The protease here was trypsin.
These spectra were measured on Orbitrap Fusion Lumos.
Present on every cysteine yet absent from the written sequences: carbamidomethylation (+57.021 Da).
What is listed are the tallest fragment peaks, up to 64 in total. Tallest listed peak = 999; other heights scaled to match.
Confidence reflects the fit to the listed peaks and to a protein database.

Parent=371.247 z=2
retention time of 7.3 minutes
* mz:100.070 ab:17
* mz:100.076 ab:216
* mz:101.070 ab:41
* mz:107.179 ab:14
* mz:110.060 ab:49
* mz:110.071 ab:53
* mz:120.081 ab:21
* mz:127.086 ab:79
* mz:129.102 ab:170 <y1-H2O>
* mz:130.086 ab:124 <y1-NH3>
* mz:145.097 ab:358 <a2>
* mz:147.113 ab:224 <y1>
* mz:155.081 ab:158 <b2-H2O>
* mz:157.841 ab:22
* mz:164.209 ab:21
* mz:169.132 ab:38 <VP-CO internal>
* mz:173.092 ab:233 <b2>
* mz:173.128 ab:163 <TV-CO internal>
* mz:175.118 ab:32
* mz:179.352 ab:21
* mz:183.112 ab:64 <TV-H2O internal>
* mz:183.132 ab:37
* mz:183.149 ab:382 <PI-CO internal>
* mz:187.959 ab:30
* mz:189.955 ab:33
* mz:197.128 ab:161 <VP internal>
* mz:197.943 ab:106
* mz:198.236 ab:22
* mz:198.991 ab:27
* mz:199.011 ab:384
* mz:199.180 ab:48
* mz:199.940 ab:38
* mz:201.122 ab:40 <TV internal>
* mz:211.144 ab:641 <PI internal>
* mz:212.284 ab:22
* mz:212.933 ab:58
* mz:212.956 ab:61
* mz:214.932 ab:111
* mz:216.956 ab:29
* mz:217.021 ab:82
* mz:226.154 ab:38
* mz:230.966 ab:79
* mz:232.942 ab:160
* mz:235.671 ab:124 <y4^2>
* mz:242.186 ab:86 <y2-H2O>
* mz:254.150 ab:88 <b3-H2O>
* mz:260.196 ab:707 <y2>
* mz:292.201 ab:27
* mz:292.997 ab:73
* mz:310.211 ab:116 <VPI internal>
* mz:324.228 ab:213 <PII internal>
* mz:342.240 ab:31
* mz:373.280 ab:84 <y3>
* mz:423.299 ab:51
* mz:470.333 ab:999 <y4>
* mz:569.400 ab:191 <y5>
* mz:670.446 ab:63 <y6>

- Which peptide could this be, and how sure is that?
  ATVPIIK
Match probability: 99%
Other contenders: none in contention

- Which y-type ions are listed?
  y1, y2, y3, y4, y5 and y6.

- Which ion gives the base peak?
  mz=470.333; ion=y4; description=the last 4 residues (PIIK), charge 1+

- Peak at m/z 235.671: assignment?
  m/z 235.671 is due to y4^2, that is, the last 4 residues (PIIK), charge 2+.

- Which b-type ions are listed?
  b2.